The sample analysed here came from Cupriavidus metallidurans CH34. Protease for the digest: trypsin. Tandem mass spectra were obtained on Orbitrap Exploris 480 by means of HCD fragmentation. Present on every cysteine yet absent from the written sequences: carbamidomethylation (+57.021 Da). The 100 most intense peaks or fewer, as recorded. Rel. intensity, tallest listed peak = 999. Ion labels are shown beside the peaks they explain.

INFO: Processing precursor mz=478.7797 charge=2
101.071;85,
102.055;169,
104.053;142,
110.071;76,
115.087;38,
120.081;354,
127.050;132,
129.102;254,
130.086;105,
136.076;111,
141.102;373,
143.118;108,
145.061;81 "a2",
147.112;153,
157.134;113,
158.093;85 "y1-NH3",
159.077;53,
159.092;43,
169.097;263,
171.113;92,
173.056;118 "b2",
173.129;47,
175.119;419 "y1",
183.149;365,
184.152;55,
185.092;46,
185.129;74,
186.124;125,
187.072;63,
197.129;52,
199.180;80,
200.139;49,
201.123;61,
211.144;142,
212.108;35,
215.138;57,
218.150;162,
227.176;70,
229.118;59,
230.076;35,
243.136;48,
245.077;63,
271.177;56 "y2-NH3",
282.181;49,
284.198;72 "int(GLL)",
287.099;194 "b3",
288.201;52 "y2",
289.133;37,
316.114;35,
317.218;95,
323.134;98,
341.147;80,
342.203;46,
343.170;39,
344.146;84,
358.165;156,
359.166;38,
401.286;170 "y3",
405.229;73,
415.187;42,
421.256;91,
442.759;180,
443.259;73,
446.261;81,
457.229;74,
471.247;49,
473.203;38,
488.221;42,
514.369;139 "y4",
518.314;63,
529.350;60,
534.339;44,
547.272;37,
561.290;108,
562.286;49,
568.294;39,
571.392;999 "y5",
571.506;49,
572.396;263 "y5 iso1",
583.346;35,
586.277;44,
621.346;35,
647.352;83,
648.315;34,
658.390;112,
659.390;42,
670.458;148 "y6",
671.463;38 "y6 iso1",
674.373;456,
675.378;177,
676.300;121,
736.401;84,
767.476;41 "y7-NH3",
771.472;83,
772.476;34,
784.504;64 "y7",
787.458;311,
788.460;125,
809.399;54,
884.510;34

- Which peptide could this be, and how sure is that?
  #1 GDNVGLLLR | confident, 99%

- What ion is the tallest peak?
  The peak at m/z 571.392 belongs to y5, i.e. the last 5 residues (GLLLR), charge 1+.